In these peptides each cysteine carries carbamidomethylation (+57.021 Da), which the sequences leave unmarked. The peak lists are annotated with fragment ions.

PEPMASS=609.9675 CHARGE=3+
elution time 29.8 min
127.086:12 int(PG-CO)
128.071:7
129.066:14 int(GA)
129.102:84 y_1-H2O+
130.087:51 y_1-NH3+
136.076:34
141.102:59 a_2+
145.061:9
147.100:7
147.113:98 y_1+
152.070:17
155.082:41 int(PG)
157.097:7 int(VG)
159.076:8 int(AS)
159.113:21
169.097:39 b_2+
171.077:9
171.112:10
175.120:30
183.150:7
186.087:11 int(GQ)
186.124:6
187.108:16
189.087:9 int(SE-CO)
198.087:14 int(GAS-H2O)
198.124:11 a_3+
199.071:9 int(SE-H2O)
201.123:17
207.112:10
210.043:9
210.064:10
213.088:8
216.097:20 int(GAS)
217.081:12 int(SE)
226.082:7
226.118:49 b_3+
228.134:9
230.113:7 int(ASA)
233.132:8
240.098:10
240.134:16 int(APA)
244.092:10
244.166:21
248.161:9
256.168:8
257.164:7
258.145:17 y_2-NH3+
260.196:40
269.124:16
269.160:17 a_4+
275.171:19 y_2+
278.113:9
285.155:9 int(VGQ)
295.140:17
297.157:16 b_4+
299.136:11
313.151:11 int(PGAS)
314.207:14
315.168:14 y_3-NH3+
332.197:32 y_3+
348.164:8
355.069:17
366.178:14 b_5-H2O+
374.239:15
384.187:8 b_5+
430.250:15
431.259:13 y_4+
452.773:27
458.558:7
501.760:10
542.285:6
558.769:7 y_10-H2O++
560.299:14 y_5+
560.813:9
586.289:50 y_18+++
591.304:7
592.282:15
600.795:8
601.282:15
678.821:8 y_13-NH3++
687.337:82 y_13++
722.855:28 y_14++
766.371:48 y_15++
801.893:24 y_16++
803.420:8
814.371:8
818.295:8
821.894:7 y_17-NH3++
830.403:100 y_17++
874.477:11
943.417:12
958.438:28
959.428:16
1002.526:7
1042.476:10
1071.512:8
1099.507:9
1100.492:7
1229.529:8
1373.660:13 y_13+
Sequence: APGASAPAASRSEDEVGQK
Assignment confidence: 99%
Next best: n/a
Modified residues: none; Error: +2.6 ppm; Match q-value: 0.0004; Precursor neutral mass: 1826.881 Da; Residues whose order the peaks leave open: P7-D14

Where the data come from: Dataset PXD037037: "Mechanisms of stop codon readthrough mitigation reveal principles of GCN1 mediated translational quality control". Species in the dataset: Caenorhabditis elegans and Homo sapiens. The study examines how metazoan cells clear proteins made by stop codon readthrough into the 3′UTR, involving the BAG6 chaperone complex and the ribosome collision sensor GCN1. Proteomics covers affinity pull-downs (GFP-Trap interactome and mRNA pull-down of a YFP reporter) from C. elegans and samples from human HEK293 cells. The digest was prepared with trypsin. Instrument: Q Exactive HF; fragmentation: HCD.